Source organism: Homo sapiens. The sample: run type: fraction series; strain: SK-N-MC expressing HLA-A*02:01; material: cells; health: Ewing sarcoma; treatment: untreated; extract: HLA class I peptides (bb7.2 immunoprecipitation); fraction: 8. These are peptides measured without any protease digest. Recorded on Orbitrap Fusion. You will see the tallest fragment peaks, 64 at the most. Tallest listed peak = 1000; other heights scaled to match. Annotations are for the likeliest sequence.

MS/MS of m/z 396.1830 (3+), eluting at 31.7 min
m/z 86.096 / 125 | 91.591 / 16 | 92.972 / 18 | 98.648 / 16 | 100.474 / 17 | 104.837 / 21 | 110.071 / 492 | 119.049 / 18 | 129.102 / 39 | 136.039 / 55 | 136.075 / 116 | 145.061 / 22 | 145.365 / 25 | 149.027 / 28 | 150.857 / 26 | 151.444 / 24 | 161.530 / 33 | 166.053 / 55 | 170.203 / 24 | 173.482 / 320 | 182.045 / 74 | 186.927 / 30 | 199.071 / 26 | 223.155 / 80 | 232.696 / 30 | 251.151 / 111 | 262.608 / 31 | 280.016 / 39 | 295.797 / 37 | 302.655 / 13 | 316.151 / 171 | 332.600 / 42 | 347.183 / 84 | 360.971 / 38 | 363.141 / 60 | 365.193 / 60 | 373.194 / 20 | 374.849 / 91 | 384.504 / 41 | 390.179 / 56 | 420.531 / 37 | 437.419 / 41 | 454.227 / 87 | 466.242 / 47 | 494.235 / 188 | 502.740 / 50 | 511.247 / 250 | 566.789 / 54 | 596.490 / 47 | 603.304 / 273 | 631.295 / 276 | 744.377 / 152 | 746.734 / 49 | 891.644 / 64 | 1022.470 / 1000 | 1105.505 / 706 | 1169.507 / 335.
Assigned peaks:
mz,ion
86.096,imm. L/I
110.071,imm. H
136.075,imm. Y
166.053,y1
223.155,a2
251.151,b2
316.151,b5++
347.183,b3-H2O
365.193,b3
374.849,precursor-CH4SO+++
390.179,precursor-H2O+++
454.227,b7++
466.242,a4
494.235,b4
511.247,b8++
603.304,a5
631.295,b5
744.377,b6
Putative IDs: {"HLNEHLYNM(+15.99)": "confident, 99%"}
Mods: oxidation on M9
Formula: C51H75N15O16S
Calculated monoisotopic mass: 1185.5237 Da
Precursor error: +2.9 ppm
Share of listed intensity explained: 43%
Bond coverage: 7 of 8
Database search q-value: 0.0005
Source protein: Calpain small subunit 1 (CAPNS1, P04632)
Protein positions: 204-212
Neutral mass: 1185.527 Da
Stretches of unproven order: H1-L2